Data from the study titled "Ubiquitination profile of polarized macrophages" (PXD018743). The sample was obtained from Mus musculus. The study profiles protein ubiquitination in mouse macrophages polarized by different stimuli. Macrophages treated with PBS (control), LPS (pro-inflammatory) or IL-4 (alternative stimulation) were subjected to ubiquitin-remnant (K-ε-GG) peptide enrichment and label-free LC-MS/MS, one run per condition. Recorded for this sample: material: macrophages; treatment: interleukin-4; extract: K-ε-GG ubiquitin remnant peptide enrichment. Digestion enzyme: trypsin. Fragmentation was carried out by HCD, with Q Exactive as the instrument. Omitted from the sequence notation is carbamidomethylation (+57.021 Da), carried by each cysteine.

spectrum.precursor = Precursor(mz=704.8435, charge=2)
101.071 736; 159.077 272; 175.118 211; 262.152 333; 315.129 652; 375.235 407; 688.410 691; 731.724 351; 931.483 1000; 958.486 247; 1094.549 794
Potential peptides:
1) GEQYDQAK[GG]LSR - 0.99
Mods: a diglycine remnant of ubiquitin on K8 | Chemical formula: C58H93N19O22 | Calculated mass: 1407.6743 Da | Precursor error: -1.3 ppm | Source protein: CCR4-NOT transcription complex subunit 1 (Cnot1, Q6ZQ08) | Location: 549-559 | Taxon: Mus musculus | Order not shown by the fragments: G1-Q3, D5-Q6, A7-K8
Assignments: imm(Q) (101.071), a2 (159.077), y1 (175.118), y2 (262.152), b3 (315.129), y3 (375.235), y5 (688.410), y7 (931.483), y8 (1094.549)